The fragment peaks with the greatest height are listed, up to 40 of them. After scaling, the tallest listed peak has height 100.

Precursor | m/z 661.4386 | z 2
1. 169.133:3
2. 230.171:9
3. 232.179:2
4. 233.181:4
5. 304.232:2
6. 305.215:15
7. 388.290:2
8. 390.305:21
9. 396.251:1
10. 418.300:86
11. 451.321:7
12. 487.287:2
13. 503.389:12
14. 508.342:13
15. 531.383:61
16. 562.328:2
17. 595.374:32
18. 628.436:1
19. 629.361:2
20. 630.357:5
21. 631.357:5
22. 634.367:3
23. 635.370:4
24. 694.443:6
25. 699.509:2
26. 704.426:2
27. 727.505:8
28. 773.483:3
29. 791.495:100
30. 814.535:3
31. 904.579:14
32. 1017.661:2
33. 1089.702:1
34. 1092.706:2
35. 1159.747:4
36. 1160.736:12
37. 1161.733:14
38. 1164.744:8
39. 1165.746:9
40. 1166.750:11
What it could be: {"[TMTpro]-LIPVSGK[TMTpro]": "99%"}
PTMs: a TMTpro tag on the N-terminus and a TMTpro tag on K7 | Theoretical neutral mass: 1320.8626 Da | Precursor mass error: +0.0 ppm | Protein match: Leucine zipper putative tumor suppressor 2 (LZTS2, Q9BRK4) | Protein positions: 127-133 | Organism: Homo sapiens
Peak labels:
305.215 → intact tag
390.305 → a1
396.251 → y5^2
418.300 → b1
451.321 → y1
503.389 → a2
508.342 → y2
531.383 → b2
595.374 → y3
628.436 → b3
694.443 → y4
699.509 → a4
727.505 → b4
773.483 → y5-18
791.495 → y5
814.535 → b5
904.579 → y6

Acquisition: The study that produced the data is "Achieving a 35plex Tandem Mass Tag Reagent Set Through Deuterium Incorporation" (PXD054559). Species of origin: Homo sapiens. Sample conditions: material: cells. The peptides result from digestion with trypsin. Precursor fragmentation: HCD.